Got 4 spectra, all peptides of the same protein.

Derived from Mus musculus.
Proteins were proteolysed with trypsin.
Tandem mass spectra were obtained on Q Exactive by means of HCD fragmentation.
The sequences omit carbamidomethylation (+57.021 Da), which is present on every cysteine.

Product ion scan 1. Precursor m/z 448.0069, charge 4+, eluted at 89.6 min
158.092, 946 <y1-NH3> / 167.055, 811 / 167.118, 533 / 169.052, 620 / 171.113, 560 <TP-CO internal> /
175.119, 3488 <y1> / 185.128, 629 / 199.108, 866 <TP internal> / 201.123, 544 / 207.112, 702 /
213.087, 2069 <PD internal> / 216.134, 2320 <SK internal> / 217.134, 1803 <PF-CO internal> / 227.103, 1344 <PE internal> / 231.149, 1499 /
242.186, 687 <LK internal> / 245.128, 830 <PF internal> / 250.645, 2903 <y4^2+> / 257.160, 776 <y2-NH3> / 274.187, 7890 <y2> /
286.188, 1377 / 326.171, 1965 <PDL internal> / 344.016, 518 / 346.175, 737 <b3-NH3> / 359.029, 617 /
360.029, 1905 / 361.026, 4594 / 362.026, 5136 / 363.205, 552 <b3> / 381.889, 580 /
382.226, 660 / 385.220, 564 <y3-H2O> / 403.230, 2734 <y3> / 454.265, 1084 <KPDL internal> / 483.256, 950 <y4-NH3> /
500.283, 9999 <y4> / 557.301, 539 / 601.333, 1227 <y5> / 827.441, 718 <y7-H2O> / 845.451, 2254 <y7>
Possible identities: {"KFSKPDLKPFTPEVR": "99%"}

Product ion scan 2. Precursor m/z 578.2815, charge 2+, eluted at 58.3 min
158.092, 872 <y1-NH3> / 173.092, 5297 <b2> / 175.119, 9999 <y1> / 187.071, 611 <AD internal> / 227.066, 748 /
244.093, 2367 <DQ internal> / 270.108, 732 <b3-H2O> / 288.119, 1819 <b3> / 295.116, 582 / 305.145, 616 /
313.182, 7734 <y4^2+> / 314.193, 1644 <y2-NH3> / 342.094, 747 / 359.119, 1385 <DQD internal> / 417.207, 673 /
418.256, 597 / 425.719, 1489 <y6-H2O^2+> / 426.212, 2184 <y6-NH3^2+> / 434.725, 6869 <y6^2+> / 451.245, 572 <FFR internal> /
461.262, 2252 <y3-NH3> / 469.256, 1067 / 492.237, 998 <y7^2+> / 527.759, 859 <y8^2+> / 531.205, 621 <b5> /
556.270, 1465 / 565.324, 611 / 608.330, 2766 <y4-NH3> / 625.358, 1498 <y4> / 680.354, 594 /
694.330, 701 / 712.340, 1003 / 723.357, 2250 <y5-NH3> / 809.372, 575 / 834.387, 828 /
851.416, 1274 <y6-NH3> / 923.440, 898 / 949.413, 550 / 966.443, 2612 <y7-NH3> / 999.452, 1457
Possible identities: {"TADQDFFRR": "99%"}

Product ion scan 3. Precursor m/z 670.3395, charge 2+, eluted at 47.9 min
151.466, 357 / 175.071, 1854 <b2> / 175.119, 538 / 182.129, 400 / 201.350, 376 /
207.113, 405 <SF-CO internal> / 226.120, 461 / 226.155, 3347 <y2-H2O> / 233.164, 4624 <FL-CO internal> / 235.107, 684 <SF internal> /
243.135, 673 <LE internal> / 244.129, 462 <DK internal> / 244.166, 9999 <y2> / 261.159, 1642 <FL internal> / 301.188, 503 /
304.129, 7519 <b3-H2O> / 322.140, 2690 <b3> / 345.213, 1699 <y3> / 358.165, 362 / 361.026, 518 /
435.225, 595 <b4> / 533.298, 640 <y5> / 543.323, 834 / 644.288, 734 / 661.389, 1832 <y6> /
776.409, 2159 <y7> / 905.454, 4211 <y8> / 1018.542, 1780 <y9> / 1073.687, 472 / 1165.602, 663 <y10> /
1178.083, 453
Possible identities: {"SSFLEDKSTTPK": "99%"}

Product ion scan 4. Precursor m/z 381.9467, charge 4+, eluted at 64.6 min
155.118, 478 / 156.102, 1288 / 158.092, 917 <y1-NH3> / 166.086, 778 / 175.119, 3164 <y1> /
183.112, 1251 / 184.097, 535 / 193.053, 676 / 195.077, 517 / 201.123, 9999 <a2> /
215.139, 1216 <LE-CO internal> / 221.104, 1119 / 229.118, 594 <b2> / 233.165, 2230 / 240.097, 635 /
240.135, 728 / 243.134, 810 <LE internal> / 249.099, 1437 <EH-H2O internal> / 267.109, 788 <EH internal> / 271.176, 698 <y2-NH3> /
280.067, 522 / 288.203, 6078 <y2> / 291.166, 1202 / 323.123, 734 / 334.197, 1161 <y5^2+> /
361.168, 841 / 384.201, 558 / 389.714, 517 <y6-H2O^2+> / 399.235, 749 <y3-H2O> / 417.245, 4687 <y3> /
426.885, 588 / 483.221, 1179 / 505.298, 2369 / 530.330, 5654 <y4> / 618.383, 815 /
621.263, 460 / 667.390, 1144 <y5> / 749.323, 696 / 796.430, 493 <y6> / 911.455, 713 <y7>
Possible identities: {"DLEQKDEHLELR": "99%"}

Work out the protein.
Microtubule-associated protein 1A (Map1a, Q9QYR6).